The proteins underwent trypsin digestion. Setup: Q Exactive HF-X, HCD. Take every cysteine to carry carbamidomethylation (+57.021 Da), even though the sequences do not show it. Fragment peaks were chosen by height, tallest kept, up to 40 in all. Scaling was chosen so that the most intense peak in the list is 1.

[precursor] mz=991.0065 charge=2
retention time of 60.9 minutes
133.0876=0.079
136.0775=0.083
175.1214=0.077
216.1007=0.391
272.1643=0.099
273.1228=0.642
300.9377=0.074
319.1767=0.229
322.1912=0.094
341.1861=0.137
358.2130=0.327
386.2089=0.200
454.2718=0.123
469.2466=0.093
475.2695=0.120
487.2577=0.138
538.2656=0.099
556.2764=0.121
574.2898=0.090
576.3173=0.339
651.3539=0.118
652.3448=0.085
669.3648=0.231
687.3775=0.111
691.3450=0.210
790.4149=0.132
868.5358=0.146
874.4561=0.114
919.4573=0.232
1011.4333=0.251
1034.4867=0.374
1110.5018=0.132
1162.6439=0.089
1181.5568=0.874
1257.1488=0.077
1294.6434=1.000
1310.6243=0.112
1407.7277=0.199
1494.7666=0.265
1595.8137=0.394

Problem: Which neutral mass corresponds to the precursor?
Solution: From (m/z − 1.00728) × 2 we get 1979.998 Da.

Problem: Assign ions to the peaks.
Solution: y1 +R 175.1214, y3 +SG 319.1767, y5 +GV 475.2695, y6 +T 576.3173, y7 +D 691.3450, y8 +V 790.4149, y9 +E 919.4573, y10 +D 1034.4867, y11 +F 1181.5568, y12 +I 1294.6434, y13 +I 1407.7277, y14 +S 1494.7666, y15 +T 1595.8137, b2 +SQ 216.1007, b3 +G 273.1228, b4 +I 386.2089, b5 +T 487.2577, b6 +S 574.2898, b7 +I 687.3775, y17-H2O^2 874.4561, b5-H2O 469.2466, b6-H2O 556.2764, b7-H2O 669.3648, a4 358.2130, GIT internal 272.1643

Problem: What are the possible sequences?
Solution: SQGITSIIFDEVDTGVSGR
ID confidence: almost certain

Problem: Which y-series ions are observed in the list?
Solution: y1, y3, y5, y6, y7, y8, y9, y10, y11, y12, y13, y14 and y15.

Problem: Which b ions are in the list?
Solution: b2, b3, b4, b5, b6 and b7.

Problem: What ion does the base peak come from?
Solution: m/z 1294.6434 = y12; the last 12 residues (IFDEVDTGVSGR), charge 1+.